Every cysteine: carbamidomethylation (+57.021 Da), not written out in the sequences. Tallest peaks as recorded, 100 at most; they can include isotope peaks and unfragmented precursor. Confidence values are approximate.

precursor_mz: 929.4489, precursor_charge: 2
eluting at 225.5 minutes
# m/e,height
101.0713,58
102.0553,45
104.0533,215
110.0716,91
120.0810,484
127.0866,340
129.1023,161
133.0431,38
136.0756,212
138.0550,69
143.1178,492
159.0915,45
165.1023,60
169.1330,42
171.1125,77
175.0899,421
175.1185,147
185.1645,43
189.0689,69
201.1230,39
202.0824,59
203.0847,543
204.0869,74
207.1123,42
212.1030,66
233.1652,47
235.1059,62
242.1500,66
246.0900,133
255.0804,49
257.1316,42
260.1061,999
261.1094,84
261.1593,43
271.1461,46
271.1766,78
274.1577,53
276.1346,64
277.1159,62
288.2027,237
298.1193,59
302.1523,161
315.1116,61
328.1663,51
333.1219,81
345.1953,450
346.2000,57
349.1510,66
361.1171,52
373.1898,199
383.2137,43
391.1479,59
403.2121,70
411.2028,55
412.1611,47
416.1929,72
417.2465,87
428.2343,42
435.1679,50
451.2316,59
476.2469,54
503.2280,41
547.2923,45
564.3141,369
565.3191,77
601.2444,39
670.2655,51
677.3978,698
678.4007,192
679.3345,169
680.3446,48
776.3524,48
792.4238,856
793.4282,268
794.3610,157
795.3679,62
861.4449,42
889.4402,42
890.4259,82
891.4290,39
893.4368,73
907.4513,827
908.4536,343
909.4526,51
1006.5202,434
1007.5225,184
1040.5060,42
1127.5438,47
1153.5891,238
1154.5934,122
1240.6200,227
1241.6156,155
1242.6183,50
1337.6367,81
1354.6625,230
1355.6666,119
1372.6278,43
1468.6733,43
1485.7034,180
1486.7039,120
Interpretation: AMGIMNSFVN[Deamidated]DIFERI
Probability: 99%
Mods: deamidation on N10; Matched intensity: 78%; Neutral mass: 1856.883 Da; Order not fixed by the main ion series: A1-M2, R15-I16
Fragment annotation:
288.20: y2
417.25: y3
564.31: y4
677.40: y5
792.42: y6
907.45: y7
1006.52: y8
1153.59: y9
1240.62: y10
1354.66: y11
1485.70: y12
203.08: b2
260.11: b3
373.19: b4
271.18: y2-NH3
547.29: y4-NH3
889.44: y7-H2O
890.43: y7-NH3
1337.64: y11-NH3
1468.67: y12-NH3
601.24: b6-NH3
175.09: a2
345.20: a4
143.12: int GI-CO
171.11: int GI
189.07: int MG
202.08: int NS
207.11: int SF-CO
233.17: int IF-CO
235.11: int SF
246.09: int MN
261.16: int IF
277.12: int FE
302.15: int MGI
315.11: int MNS-H2O
333.12: int MNS
349.15: int NSF
416.19: int GIMN
102.06: E immonium
104.05: M immonium
120.08: F immonium
204.09: b2 iso1
261.11: b3 iso1
346.20: a4 iso1
565.32: y4 iso1
678.40: y5 iso1
793.43: y6 iso1
891.43: y7-NH3 iso1
908.45: y7 iso1
909.45: y7 iso2
1007.52: y8 iso1
1154.59: y9 iso1
1241.62: y10 iso1
1242.62: y10 iso2
1355.67: y11 iso1
1486.70: y12 iso1

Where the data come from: The sample material stems from Homo sapiens. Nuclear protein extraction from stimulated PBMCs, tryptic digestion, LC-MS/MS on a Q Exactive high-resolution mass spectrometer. Conditions of this sample: material: peripheral blood mononuclear cells; treatment: inflammatory stimulation; extract: nuclear proteins; method: Q Exactive LC-MS/MS. Spectra were acquired by HCD fragmentation.